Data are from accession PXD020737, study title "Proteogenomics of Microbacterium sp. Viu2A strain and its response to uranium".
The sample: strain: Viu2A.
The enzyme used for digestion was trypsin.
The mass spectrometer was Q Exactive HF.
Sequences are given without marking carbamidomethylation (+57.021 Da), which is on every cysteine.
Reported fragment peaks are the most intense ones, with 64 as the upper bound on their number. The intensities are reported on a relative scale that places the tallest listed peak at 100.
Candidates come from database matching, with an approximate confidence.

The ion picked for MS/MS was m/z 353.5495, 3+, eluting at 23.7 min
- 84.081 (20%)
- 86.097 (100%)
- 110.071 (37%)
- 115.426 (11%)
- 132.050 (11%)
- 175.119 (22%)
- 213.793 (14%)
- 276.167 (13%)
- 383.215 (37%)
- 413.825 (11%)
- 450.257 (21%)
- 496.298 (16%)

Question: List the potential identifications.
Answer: RHGVLIHAR
ID confidence: high

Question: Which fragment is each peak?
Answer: imm L/I (86.097); y3 (383.215); imm H (110.071); y1 (175.119); b4 (450.257); y4 (496.298)

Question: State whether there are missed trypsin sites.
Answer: Number missed: 1, directly after R1.

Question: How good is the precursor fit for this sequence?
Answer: Taking 353.5492 as the calculated m/z, the error equals +0.9 ppm.